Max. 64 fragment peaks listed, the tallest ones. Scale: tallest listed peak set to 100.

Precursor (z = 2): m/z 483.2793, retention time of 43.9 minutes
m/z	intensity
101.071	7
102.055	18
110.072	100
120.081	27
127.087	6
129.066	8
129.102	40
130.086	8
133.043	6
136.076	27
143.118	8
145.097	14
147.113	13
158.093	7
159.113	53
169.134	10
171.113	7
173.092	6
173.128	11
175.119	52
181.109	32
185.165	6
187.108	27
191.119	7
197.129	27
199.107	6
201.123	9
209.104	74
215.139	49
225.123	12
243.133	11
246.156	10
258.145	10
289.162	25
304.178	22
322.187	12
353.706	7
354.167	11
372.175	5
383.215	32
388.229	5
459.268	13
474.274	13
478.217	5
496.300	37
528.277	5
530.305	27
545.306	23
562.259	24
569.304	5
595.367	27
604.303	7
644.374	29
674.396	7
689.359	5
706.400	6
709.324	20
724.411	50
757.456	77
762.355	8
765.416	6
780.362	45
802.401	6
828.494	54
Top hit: HALVAGIER
ID confidence: very strong
Molecular formula: C42H72N14O12; Theoretical neutral mass: 964.5454 Da; Precursor error: -1.4 ppm; Explained intensity: 38%; Termini: one end was not made by the enzyme
Fragment annotation:
immonium E 102.055
immonium H 110.072
y1-NH3 158.093
y1 175.119
a2 181.109
b2 209.104
b3-H2O 304.178
b3 322.187
y5-NH3 528.277
y5 545.306
y6 644.374
y7 757.456
y8 828.494

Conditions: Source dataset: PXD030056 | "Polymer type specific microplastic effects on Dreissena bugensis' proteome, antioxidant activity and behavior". Biological source: Dreissena rostriformis bugensis. Experimental condition: material: digestive gland. Digestion: trypsin. MS used: Q Exactive HF-X.